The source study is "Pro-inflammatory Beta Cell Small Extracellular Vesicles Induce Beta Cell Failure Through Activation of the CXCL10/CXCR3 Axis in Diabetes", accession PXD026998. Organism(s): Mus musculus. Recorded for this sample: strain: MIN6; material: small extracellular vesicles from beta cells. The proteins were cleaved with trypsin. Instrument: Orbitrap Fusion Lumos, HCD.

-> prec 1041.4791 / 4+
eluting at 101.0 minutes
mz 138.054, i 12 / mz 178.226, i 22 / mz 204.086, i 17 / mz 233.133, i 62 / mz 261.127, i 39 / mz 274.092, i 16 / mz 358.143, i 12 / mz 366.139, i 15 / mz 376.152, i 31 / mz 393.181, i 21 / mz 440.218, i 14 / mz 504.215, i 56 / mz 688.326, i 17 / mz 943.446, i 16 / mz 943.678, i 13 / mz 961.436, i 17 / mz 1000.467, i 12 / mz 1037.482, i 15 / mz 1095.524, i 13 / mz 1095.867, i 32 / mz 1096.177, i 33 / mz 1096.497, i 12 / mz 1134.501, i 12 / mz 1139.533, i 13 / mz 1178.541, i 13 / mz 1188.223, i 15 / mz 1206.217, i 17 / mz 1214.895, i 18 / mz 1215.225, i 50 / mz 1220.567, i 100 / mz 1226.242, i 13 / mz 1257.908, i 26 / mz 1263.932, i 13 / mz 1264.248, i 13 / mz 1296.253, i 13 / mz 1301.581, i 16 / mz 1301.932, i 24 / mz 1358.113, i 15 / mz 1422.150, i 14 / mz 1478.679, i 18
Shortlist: {"M(+15.99)LDQPFMTDIIEASSISHMPQLIDIYSASWGPTDNGK with a calcium ion in place of two protons (+37.947 Da); the site is not settled": "40%"}
Measured neutral mass: 4161.887 Da
Fragment assignments:
mz 138.054, i 12, id none / mz 178.226, i 22, id none / mz 204.086, i 17, id none / mz 233.133, i 62, id a2 / mz 261.127, i 39, id b2 / mz 274.092, i 16, id none / mz 358.143, i 12, id b3-H2O / mz 366.139, i 15, id none / mz 376.152, i 31, id b3 / mz 393.181, i 21, id none / mz 440.218, i 14, id none / mz 504.215, i 56, id b4 / mz 688.326, i 17, id y7 / mz 943.446, i 16, id none / mz 943.678, i 13, id none / mz 961.436, i 17, id y9 / mz 1000.467, i 12, id y18++ / mz 1037.482, i 15, id none / mz 1095.524, i 13, id y30+++ / mz 1095.867, i 32, id y30+++ iso1 / mz 1096.177, i 33, id none / mz 1096.497, i 12, id none / mz 1134.501, i 12, id y20++ / mz 1139.533, i 13, id none / mz 1178.541, i 13, id none / mz 1188.223, i 15, id y32+++ / mz 1206.217, i 17, id none / mz 1214.895, i 18, id none / mz 1215.225, i 50, id none / mz 1220.567, i 100, id y33+++ / mz 1226.242, i 13, id none / mz 1257.908, i 26, id none / mz 1263.932, i 13, id none / mz 1264.248, i 13, id none / mz 1296.253, i 13, id none / mz 1301.581, i 16, id y35+++ / mz 1301.932, i 24, id none / mz 1358.113, i 15, id none / mz 1422.150, i 14, id none / mz 1478.679, i 18, id none